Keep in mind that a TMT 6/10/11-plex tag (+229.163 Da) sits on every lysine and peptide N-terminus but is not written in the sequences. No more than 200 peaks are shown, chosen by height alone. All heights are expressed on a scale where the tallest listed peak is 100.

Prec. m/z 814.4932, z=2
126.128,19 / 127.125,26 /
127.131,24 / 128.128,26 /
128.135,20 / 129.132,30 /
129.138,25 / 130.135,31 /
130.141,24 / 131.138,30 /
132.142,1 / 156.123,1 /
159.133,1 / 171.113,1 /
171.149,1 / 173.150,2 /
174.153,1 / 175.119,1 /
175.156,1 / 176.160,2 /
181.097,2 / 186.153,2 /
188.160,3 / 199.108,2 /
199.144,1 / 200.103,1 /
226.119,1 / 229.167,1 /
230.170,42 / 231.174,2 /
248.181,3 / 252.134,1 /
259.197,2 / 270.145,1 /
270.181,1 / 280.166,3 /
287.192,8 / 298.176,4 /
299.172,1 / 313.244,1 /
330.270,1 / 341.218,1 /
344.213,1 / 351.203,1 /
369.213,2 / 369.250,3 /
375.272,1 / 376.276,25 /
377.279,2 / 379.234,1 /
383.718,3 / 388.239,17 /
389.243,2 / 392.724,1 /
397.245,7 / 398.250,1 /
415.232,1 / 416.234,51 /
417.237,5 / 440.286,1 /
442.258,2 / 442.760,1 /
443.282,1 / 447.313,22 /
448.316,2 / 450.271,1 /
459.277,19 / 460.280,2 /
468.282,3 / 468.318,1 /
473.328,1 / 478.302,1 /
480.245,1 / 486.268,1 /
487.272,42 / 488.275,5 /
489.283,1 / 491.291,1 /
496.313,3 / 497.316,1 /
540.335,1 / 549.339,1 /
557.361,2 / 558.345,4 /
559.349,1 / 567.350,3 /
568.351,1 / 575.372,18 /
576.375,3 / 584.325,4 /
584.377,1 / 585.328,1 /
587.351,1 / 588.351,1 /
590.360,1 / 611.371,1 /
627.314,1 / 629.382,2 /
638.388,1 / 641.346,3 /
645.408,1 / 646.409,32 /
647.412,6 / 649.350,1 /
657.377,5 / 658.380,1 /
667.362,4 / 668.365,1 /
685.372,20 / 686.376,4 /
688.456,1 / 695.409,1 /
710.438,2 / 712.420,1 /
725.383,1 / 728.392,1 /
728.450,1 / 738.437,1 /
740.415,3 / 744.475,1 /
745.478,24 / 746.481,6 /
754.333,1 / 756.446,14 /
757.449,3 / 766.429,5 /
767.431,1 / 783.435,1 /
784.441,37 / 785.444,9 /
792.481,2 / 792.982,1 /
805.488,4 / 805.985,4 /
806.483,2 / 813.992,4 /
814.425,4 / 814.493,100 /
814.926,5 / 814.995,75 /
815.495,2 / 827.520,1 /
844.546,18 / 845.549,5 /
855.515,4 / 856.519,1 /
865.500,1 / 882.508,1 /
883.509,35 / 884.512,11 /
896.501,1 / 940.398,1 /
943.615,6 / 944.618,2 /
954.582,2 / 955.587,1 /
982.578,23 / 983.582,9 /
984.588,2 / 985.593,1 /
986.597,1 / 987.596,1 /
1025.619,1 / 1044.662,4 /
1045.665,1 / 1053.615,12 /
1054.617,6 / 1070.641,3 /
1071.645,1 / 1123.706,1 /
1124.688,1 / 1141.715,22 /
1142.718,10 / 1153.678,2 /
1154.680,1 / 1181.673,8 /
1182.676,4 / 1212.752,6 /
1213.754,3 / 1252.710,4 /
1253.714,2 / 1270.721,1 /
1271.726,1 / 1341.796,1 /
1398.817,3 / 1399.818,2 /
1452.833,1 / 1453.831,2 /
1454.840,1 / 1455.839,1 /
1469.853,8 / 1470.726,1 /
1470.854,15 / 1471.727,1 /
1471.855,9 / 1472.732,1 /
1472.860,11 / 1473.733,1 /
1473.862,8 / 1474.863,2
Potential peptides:
* GEAPTVVVAQAK, 99%
Modified residues: only the fixed ones
Chemical formula: C67[13C]8H128N16[15N]2O21
Error: +0.5 ppm
Matched intensity: 88%
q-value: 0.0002
Precursor neutral mass: 1626.972 Da
Assignments:
y1	376.276
y2	447.313
y3	575.372
y4	646.409
y5	745.478
y6	844.546
y7	943.615
y8	1044.662
y9	1141.715
y10	1212.752
y11	1341.796
b1	287.192
b2	416.234
b3	487.272
b4	584.325
b5	685.372
b6	784.441
b7	883.509
b8	982.578
b9	1053.615
b10	1181.673
b11	1252.710
y3-H2O	557.361
y3-NH3	558.345
y4-NH3	629.382
y5-NH3	728.450
y6-NH3	827.520
y9-H2O	1123.706
y9-NH3	1124.688
b5-H2O	667.362
b6-H2O	766.429
b7-H2O	865.500
a1	259.197
a2	388.239
a3	459.277
a5	657.377
a6	756.446
a7	855.515
a8	954.582
a9	1025.619
a10	1153.678
prec-H2O(2+)	805.488
prec-NH3(2+)	805.985
prec(2+)	814.493
int. VA	171.113
int. VV-CO	171.149
int. PT-H2O	181.097
int. PT	199.108
int. VV	199.144
int. AQ	200.103
int. APT-H2O	252.134
int. APT	270.145
int. VVA	270.181
int. PTV-H2O	280.166
int. PTV	298.176
int. VAQ	299.172
int. APTV	369.213
int. VVVA	369.250
int. PTVV	397.245
int. PTVVV	496.313
int. PTVVVA	567.350
whole tag	230.170
reporter ion	126.128
reporter ion	127.125
reporter ion	127.131
reporter ion	128.128
reporter ion	128.135
reporter ion	129.132
reporter ion	129.138
reporter ion	130.135
reporter ion	130.141
reporter ion	131.138
reporter ion M+1	132.142
whole tag M+1	231.174
y1 M+1	377.279
a2 M+1	389.243
int. PTVV M+1	398.250
b2 M+1	417.237
y2 M+1	448.316
a3 M+1	460.280
b3 M+1	488.275
int. PTVVV M+1	497.316
y3-NH3 M+1	559.349
int. PTVVVA M+1	568.351
y3 M+1	576.375
b4 M+1	585.328
y4 M+1	647.412
a5 M+1	658.380
b5-H2O M+1	668.365
b5 M+1	686.376
y5 M+1	746.481
a6 M+1	757.449
b6-H2O M+1	767.431
b6 M+1	785.444
prec-NH3(2+) M+1	806.483
prec(2+) M+1	814.995
prec(2+) M+2	815.495
y6 M+1	845.549
a7 M+1	856.519
b7 M+1	884.512
y7 M+1	944.618
a8 M+1	955.587
b8 M+1	983.582
b8 M+2	984.588
b8 M+3	985.593
y8 M+1	1045.665
b9 M+1	1054.617
y9 M+1	1142.718
a10 M+1	1154.680
b10 M+1	1182.676
y10 M+1	1213.754
b11 M+1	1253.714

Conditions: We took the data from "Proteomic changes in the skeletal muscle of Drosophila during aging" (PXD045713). This sample is of Drosophila melanogaster origin. Protein cleavage by trypsin. The instrument in this experiment was Orbitrap Fusion; ions were fragmented by HCD.